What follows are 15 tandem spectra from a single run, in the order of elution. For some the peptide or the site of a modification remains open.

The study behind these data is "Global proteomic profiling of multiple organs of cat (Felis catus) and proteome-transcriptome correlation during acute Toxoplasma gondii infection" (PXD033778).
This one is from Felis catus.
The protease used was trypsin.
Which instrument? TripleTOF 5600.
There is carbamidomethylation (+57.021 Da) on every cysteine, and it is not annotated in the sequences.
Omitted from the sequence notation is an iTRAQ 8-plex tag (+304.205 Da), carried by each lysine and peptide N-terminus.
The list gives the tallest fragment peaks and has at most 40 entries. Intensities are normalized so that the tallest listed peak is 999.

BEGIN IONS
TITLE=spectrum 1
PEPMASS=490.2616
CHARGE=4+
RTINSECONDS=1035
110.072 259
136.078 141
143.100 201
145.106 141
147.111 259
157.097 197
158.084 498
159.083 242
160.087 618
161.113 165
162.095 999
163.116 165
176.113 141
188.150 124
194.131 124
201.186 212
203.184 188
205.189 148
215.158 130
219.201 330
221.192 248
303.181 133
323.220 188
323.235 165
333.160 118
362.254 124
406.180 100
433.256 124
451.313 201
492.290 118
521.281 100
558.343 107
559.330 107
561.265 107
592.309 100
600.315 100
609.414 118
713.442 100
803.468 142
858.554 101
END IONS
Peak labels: nothing assigned
Peptide matches: unknown

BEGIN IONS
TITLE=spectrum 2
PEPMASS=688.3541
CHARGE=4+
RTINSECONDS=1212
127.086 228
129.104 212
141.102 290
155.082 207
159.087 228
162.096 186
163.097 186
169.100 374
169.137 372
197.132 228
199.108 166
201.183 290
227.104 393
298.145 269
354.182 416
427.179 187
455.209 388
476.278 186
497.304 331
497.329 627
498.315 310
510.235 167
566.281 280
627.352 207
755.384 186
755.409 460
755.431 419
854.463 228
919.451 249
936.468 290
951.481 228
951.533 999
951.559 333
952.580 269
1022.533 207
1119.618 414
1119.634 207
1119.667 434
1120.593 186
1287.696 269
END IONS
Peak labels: nothing assigned
Peptide matches: unassigned

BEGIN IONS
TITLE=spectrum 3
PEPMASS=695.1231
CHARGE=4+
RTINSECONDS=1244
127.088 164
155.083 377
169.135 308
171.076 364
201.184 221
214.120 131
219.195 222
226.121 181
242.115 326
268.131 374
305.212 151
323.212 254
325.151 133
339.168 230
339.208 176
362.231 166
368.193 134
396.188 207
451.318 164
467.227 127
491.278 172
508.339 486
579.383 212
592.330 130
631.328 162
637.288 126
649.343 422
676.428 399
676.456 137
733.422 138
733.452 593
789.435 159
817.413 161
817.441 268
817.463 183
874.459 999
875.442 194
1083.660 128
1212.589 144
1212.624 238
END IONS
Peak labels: GPA internal (226.12), tag ion (305.21), b1 (362.23), y1 (451.32), b2 (491.28), b3 (592.33), b4-H2O (631.33), b4 (649.34), b6 (817.44), b7 (874.46)
Peptide matches:
#1 GETGPAGRPGEVGPPGPPGPAGEK isolated at M+1 [80%]

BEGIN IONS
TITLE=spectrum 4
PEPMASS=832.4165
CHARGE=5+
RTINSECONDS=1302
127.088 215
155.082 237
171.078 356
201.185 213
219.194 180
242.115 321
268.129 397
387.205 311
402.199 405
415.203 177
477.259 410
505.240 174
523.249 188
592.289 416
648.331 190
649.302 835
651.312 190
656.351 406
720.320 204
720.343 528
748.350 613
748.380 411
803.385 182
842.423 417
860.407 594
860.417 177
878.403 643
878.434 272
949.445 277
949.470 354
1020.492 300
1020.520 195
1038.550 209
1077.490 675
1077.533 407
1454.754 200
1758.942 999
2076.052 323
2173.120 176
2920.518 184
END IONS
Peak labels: nothing assigned
Peptide matches: no confident match

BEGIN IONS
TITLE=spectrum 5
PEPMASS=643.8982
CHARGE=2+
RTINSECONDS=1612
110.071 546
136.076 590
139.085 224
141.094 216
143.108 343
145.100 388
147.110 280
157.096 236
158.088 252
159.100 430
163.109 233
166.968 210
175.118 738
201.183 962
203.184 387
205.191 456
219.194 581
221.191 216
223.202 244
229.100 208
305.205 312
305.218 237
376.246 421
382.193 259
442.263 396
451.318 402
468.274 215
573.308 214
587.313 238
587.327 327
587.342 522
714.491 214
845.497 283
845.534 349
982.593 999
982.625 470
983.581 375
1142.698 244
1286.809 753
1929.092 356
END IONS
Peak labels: nothing assigned
Peptide matches: no peptide assigned

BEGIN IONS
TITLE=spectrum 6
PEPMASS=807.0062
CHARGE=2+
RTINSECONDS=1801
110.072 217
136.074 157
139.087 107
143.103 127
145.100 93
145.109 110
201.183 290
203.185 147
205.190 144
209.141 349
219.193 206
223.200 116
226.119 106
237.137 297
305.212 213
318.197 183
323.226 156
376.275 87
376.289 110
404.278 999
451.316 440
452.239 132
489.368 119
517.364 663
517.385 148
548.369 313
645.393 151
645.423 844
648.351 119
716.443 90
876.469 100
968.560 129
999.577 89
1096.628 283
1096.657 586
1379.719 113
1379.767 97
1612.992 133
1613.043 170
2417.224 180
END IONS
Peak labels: tag ion (305.21), a1 (376.29), b1 (404.28), y1 (451.32), a2 (489.37), b2 (517.36), y2 (548.37), y3 (645.42), y6 (999.58), y7 (1096.66), precursor (1612.99)
Peptide matches:
#1 VIPPWAPPK [85%]

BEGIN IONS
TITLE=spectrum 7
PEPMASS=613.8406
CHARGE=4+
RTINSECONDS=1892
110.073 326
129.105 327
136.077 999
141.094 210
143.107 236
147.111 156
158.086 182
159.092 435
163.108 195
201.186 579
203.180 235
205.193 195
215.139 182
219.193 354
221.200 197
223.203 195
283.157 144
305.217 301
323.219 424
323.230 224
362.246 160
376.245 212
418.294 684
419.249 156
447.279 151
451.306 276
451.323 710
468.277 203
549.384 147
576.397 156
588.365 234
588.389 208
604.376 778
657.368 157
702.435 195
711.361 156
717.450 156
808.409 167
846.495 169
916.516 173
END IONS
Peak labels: immonium H (110.07), immonium Y (136.08), immonium W (159.09), b1 (418.29), y1 (451.32), y2 (588.39), b2 (604.38), b3 (717.45), b4 (846.50)
Peptide matches:
#1 LWIEQYGNVEITNHK [65%]

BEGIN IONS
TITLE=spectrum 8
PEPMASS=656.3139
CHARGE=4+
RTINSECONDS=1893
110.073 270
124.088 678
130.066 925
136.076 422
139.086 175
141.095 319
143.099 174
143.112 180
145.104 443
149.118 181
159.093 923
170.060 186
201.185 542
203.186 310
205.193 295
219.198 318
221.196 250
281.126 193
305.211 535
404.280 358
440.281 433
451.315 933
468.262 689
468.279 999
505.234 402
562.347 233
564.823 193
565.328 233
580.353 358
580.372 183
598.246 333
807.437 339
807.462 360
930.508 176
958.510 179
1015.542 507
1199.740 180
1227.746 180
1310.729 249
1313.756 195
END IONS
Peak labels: nothing assigned
Peptide matches: unknown

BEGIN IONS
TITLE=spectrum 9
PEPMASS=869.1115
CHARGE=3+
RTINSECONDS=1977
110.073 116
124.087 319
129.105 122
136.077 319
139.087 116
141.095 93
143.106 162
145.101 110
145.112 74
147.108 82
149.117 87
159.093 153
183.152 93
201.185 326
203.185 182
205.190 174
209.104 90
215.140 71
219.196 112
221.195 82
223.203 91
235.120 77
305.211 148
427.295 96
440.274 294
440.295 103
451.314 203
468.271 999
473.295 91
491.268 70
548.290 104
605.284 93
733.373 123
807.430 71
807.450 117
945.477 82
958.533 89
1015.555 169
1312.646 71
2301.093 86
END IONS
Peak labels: nothing assigned
Peptide matches: no reliable match

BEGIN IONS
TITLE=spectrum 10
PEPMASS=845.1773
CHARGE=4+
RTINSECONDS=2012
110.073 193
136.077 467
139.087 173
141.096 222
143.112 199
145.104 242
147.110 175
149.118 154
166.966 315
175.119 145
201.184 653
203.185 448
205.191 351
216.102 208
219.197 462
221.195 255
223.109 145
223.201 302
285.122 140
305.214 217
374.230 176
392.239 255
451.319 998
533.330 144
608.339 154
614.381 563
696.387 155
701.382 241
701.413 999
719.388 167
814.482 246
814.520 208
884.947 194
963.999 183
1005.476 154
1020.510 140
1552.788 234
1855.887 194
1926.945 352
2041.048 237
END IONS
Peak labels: nothing assigned
Peptide matches: no reliable match

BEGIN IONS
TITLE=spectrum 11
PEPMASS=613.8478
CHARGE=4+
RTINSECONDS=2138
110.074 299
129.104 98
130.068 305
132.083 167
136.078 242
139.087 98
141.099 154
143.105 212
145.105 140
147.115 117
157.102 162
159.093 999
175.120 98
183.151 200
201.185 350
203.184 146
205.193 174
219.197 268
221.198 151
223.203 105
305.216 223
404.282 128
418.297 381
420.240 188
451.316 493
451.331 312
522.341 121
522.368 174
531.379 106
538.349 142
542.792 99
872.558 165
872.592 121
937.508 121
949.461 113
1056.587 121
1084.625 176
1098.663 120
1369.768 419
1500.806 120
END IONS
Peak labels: nothing assigned
Peptide matches: no reliable match

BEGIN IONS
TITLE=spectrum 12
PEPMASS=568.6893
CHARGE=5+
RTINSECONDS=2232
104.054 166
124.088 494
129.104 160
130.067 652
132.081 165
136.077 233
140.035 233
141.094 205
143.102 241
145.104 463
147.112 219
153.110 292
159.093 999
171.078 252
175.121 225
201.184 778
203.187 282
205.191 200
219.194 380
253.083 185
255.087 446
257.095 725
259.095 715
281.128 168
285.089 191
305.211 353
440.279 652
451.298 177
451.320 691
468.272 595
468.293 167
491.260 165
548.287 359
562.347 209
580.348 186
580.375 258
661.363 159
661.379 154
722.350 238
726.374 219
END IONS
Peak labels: nothing assigned
Peptide matches: unassigned

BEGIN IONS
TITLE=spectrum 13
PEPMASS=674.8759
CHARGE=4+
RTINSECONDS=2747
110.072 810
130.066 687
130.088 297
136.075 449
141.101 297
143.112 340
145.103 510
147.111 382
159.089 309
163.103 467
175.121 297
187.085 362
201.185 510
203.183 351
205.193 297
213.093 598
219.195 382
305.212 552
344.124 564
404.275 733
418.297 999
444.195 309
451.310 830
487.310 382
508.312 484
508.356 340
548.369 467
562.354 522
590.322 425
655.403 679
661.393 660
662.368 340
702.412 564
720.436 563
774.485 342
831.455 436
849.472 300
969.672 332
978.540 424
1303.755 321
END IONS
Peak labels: nothing assigned
Peptide matches: no confident match

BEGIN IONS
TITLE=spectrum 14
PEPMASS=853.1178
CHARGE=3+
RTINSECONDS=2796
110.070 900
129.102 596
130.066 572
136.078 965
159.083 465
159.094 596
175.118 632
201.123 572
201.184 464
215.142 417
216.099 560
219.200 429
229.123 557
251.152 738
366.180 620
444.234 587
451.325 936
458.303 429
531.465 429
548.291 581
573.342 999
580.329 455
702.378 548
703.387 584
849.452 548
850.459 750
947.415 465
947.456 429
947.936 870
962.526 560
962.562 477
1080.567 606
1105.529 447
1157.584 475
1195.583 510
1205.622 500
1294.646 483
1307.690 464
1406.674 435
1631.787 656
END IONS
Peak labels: immonium H (110.07), y1 (175.12)
Peptide matches:
#1 RPGAEM[Oxidation]PPFLRSIHTAGEDR [30%]
#2 ENVDIWSVGCIMGELVK [20%]
Different peptides fit this precursor.

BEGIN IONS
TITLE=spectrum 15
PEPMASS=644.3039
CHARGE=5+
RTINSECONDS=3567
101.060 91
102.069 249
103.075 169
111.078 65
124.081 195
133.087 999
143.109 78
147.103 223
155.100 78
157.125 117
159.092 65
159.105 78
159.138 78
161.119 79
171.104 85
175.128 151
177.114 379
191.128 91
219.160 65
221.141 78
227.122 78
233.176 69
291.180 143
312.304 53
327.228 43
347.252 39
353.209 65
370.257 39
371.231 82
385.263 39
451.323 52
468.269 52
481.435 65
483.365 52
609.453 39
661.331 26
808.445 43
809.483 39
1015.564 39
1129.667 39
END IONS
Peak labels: nothing assigned
Peptide matches: no confident match